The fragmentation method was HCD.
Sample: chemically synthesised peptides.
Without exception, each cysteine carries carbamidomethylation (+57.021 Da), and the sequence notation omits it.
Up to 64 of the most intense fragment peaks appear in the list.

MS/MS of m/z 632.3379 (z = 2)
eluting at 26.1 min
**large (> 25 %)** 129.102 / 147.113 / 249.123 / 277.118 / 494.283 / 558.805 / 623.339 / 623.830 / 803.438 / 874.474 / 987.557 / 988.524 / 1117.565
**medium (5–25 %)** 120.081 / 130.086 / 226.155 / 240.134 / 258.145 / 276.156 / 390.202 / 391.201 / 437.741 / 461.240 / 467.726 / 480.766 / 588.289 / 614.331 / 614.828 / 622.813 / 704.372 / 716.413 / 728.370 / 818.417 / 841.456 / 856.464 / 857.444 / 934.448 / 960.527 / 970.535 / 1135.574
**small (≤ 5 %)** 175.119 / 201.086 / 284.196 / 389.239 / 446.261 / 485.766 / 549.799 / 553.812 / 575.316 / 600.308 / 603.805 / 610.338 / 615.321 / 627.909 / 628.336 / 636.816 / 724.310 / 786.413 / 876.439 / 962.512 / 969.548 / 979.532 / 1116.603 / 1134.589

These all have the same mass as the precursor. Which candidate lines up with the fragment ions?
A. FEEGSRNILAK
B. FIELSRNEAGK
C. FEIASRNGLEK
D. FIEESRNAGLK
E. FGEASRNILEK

Answer: C (FEIASRNGLEK). Matched b and y ions: 7 for A, 7 for B, 19 for C, 7 for D and 7 for E.

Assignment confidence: secure, 99%
Explained peaks: 120.081 = immonium F, 129.102 = y1-H2O, 130.086 = y1-NH3, 147.113 = y1, 249.123 = a2, 258.145 = y2-H2O, 276.156 = y2, 277.118 = b2, 389.239 = y3, 390.202 = b3, 437.741 = y8++, 446.261 = y4, 461.240 = b4, 494.283 = y9++, 549.799 = y10-H2O++, 558.805 = y10++, 623.339 = precursor-H2O++, 623.830 = precursor-NH3++, 704.372 = b6, 716.413 = y6, 786.413 = y7-NH3, 803.438 = y7, 818.417 = b7, 856.464 = y8-H2O, 857.444 = y8-NH3, 874.474 = y8, 960.527 = a9, 969.548 = y9-H2O, 970.535 = y9-NH3, 987.557 = y9, 988.524 = b9, 1116.603 = y10, 1117.565 = b10